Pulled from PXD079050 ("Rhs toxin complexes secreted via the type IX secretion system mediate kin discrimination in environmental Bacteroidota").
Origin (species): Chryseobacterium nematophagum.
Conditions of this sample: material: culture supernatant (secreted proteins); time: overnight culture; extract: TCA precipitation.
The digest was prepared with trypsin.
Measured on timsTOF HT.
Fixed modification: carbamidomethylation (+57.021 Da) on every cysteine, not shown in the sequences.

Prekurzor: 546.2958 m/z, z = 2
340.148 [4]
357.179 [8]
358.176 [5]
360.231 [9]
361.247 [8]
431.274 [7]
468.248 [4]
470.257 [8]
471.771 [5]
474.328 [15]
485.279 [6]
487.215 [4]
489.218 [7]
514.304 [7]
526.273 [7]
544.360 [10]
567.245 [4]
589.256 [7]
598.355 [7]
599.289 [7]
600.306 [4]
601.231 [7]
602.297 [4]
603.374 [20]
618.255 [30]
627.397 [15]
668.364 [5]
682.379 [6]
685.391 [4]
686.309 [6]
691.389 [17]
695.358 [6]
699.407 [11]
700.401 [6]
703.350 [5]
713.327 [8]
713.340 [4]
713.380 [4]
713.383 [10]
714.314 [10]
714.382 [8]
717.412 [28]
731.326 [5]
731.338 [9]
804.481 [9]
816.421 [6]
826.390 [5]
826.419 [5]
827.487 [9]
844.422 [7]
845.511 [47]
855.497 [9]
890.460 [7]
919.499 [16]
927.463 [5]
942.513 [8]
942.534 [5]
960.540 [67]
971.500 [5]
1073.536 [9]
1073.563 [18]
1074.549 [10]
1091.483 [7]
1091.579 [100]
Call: MDKNEILTK
Probability: 0.99
Other contenders: -
Modified residues: none; Formula: C46H82N12O16S; Calculated mass: 1090.5692 Da; Precursor error: +7.1 ppm; Backbone bonds with an ion: 7 of 8; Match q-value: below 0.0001; Order not fixed by the main ion series: T8-K9
Annotation:
340.148 [4] [unknown]
357.179 [8] [internal NEI]
358.176 [5] [unknown]
360.231 [9] [unknown]
361.247 [8] [y3]
431.274 [7] [unknown]
468.248 [4] [unknown]
470.257 [8] [unknown]
471.771 [5] [y8-18^2+]
474.328 [15] [y4]
485.279 [6] [unknown]
487.215 [4] [internal DKNE]
489.218 [7] [b4]
514.304 [7] [unknown]
526.273 [7] [unknown]
544.360 [10] [unknown]
567.245 [4] [unknown]
589.256 [7] [unknown]
598.355 [7] [unknown]
599.289 [7] [unknown]
600.306 [4] [unknown]
601.231 [7] [b5-17]
602.297 [4] [unknown]
603.374 [20] [y5]
618.255 [30] [b5]
627.397 [15] [unknown]
668.364 [5] [unknown]
682.379 [6] [unknown]
685.391 [4] [unknown]
686.309 [6] [unknown]
691.389 [17] [unknown]
695.358 [6] [unknown]
699.407 [11] [y6-18]
700.401 [6] [y6-17]
703.350 [5] [a6]
713.327 [8] [b6-18]
713.340 [4] [unknown]
713.380 [4] [unknown]
713.383 [10] [unknown]
714.314 [10] [b6-17]
714.382 [8] [unknown]
717.412 [28] [y6]
731.326 [5] [unknown]
731.338 [9] [b6]
804.481 [9] [unknown]
816.421 [6] [unknown]
826.390 [5] [unknown]
826.419 [5] [b7-18]
827.487 [9] [y7-18]
844.422 [7] [b7]
845.511 [47] [y7]
855.497 [9] [unknown]
890.460 [7] [unknown]
919.499 [16] [unknown]
927.463 [5] [b8-18]
942.513 [8] [unknown]
942.534 [5] [y8-18]
960.540 [67] [y8]
971.500 [5] [unknown]
1073.536 [9] [unknown]
1073.563 [18] [unknown]
1074.549 [10] [unknown]
1091.483 [7] [unknown]
1091.579 [100] [prec]